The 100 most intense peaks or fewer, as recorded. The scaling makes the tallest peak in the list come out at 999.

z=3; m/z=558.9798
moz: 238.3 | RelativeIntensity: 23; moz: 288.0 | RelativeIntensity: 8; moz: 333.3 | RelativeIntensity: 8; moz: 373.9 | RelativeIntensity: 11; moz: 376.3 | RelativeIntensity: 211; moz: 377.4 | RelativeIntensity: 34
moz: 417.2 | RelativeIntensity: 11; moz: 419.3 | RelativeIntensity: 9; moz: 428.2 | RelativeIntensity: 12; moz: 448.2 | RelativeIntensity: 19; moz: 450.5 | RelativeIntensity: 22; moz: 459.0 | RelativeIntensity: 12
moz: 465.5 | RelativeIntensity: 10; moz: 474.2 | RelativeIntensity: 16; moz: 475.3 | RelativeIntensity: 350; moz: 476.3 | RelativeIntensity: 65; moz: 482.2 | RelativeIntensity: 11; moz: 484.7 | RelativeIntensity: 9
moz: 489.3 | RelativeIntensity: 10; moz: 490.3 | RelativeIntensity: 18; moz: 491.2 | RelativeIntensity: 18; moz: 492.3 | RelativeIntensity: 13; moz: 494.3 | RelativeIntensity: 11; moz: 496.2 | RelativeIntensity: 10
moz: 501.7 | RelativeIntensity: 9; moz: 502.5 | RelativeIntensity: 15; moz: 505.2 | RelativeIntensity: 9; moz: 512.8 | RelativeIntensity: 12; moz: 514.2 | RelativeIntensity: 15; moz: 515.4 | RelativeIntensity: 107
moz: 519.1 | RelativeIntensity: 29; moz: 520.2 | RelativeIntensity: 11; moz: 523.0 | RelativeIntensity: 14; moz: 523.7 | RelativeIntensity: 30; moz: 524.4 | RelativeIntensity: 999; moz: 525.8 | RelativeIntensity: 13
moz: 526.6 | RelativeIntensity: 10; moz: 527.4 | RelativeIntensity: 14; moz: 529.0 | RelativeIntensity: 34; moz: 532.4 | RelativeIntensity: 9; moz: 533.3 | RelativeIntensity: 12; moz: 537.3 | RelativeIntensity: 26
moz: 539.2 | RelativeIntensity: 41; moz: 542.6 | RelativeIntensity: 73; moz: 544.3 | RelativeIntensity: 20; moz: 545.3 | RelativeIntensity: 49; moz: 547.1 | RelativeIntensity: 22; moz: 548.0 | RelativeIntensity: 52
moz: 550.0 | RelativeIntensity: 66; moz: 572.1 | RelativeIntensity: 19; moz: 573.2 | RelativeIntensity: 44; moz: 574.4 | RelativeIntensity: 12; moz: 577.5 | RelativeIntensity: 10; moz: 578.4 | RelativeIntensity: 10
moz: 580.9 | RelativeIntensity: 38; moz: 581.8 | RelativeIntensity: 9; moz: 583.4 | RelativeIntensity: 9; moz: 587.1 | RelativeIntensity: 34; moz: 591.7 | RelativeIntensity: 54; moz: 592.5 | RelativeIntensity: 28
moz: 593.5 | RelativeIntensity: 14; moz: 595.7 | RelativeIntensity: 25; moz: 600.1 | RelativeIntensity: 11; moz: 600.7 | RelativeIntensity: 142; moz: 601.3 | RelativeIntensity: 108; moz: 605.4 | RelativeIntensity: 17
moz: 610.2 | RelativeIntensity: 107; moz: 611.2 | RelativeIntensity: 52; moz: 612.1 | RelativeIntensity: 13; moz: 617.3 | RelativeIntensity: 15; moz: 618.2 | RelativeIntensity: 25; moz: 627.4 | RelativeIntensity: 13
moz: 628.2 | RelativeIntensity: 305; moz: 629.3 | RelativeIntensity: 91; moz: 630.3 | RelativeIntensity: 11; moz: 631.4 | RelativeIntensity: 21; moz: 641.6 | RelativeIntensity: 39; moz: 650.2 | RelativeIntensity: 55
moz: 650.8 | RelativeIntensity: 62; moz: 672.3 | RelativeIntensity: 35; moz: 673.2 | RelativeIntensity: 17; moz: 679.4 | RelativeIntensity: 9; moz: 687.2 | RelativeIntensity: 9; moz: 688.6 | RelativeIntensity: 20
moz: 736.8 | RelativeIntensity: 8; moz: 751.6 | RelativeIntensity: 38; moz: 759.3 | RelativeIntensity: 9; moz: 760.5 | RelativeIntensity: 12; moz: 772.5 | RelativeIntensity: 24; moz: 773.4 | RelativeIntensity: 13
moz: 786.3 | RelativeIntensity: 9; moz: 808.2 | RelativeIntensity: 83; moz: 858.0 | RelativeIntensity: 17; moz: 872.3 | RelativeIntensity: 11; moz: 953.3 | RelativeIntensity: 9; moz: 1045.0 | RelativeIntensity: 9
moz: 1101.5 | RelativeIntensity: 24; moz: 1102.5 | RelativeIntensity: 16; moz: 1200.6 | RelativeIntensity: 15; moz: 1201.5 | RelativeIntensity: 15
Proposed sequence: AEVNTIPGFDGVVK[+229.1629] 0.99
Calculated monoisotopic mass: 1673.9191 Da; Mass error: -0.9 ppm; Matched intensity: 57%; Protein match: Propionyl-CoA carboxylase alpha chain, mitochondrial (PCCA, P05165); Position in protein: 187-200; Taxon: Homo sapiens; Order not shown by the fragments: A1-V3, N4-T5, P7-G11
Annotated peaks:
524.4  y_8²⁺
475.3  y_2
628.2  b_6
376.3  y_1
600.7  b_12²⁺
610.2  b_6-H2O
515.4  b_5 or y_8-H2O²⁺
629.3  b_6 iso1
476.3  y_2 iso1
580.9  y_9²⁺
377.4  y_1 iso1
1101.5  b_11
238.3  y_2²⁺
688.6  y_11²⁺
1102.5  b_11 iso1

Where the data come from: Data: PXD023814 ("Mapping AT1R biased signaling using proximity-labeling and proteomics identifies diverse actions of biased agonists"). This sample is of Homo sapiens origin. Experimental condition: material: cells (streptavidin-enriched proximity-labeled proteins); genotype: doxycycline-inducible AT1R-APEX overexpression; extract: biotin-streptavidin enrichment; method: TMT multiplexed labeling, Orbitrap. Digestion protease: trypsin. Fragmentation type: CID. Fragment m/z values are accurate only to about 0.5.